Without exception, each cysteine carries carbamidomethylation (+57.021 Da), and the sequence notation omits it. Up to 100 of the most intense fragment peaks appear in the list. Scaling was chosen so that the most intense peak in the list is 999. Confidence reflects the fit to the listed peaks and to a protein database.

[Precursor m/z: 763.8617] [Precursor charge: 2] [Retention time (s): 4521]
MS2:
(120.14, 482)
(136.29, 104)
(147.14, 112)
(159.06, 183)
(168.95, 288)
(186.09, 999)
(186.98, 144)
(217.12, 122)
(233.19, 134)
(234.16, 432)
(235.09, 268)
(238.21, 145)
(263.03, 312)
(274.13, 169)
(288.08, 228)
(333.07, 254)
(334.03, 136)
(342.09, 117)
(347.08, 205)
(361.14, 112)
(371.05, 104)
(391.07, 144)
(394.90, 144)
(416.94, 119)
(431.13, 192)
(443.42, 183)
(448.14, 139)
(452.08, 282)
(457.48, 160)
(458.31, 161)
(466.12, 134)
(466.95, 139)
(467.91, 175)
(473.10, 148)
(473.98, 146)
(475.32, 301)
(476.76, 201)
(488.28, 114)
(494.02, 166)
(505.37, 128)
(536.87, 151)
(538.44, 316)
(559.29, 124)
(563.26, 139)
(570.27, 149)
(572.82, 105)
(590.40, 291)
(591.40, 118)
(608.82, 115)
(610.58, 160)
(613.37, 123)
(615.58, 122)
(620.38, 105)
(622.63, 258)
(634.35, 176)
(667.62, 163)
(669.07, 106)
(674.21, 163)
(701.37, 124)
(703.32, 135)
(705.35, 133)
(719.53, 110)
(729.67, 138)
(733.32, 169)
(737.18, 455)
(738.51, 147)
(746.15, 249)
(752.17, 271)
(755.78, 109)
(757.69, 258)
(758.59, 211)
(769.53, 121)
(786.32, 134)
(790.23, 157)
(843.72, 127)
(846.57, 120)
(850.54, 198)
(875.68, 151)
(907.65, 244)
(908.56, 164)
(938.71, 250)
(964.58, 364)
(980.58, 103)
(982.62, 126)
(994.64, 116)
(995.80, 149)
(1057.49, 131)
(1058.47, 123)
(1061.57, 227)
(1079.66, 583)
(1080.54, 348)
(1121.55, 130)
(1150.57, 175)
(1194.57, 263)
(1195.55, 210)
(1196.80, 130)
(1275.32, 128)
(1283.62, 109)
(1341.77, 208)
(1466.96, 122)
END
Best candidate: ANFDN[+0.9840]GGLFDQLSK (high, 99%)
Molecular formula: C67H99N17O24; Calculated mass: 1525.7049 Da; Precursor mass error: +2.6 ppm; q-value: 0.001; Measured neutral mass: 1525.709 Da; Order not fixed by the main ion series: A1-N2
Assigned peaks: immonium F (120.14) | y1 (147.14) | b2-NH3 (168.95) | b2 (186.09) | y2-NH3 (217.12) | y2 (234.16) | b3 (333.07) | y3 (347.08) | b4-NH3 (431.13) | b4 (448.14) | y4-NH3 (458.31) | y4 (475.32) | b5 (563.26) | y5 (590.40) | y5 isotope (591.40) | b6 (620.38) | y6 (737.18) | b8 (790.23) | y7 (850.54) | y8 (907.65) | y8 isotope (908.56) | y9 (964.58) | y10-H2O (1061.57) | y10 (1079.66) | y10 isotope (1080.54) | y11 (1194.57) | y11 isotope (1195.55) | y12 (1341.77)

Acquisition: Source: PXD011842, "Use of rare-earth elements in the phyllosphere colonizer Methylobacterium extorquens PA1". Sample organism: Methylorubrum extorquens PA1. Recorded for this sample: strain: PA1; material: bacterial cells; setting: in planta (Arabidopsis thaliana phyllosphere). Digestion of the proteins employed trypsin. Instrument used: Orbitrap Fusion. Fragmentation used: HCD. Expect fragment mass errors of up to 0.5 m/z.